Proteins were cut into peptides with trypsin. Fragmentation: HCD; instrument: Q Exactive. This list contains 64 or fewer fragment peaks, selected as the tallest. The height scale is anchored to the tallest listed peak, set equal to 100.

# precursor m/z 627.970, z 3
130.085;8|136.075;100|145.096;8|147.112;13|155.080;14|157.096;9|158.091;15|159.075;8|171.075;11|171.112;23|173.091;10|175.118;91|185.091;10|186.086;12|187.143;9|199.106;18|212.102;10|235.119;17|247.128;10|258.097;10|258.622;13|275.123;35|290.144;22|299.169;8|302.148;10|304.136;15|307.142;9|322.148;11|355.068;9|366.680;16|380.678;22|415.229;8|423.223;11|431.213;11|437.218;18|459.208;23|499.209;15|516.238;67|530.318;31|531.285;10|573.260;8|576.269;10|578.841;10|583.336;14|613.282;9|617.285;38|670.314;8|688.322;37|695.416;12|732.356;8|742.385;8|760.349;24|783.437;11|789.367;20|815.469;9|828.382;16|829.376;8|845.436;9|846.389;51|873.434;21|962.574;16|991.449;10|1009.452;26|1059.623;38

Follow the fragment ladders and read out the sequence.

The precursor has m/z 627.970 and charge 3+, which gives a neutral mass of 1880.888 Da.

y ions: C-terminus first, starting mass water plus a proton (19.018):
y1 175.118: +156.100 = R
y2 290.144: +115.026 = D
y4 516.238: +226.094 = possibly E + P (order not shown)
y5 617.285: +101.047 = T
y6 688.322: +71.037 = A
y7 789.367: +101.045 = T
y8 846.389: +57.022 = G
y9 1009.452: +163.063 = Y
Remaining mass between the last y ion and MH+: 872.44 = an unresolved gap

Beginning at a proton (1.007), read the b ions from the N-terminus:
b2 185.091: +184.084 = possibly P + S (order not shown)
b3 322.148: +137.057 = H
b4 459.208: +137.060 = H
b6 613.282: +154.074 = possibly G + P (order not shown)
b7 760.349: +147.067 = F
b8 873.434: +113.085 = L/I

These singly charged ions give only part of the sequence: {184.084}HH{154.074}FLYGTAT{226.094}DR. I and L are not distinguished.

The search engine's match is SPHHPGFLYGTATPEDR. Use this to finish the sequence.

184.084 Da is SP, whose residues add up to 184.085.
154.074 Da is PG, whose residues add up to 154.074.
226.094 Da is PE, whose residues add up to 226.095.
The whole peptide comes to 1880.881 Da, against 1880.888 measured.

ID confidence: firm
Identified fragments: {"136.08": "immonium Y", "145.10": "internal TA-CO", "155.08": "internal PG", "157.10": "a2", "158.09": "y1-NH3", "159.08": "internal GT", "171.11": "internal TP-CO", "173.09": "internal TA", "175.12": "y1", "185.09": "b2", "199.11": "internal TP", "235.12": "internal PH", "247.13": "internal HH-CO", "258.62": "y4^2+", "275.12": "internal HH", "290.14": "y2", "302.15": "internal PGF", "304.14": "b3-H2O", "307.14": "b6^2+", "322.15": "b3", "380.68": "b7^2+", "415.23": "internal PGFL", "431.21": "a4", "437.22": "b8^2+", "459.21": "b4", "499.21": "y4-NH3", "516.24": "y4", "613.28": "b6", "617.29": "y5", "670.31": "y6-H2O", "688.32": "y6", "732.36": "b14^2+", "760.35": "b7", "789.37": "y7", "828.38": "y8-H2O", "845.44": "a8", "846.39": "y8", "873.43": "b8", "991.45": "y9-H2O", "1009.45": "y9"}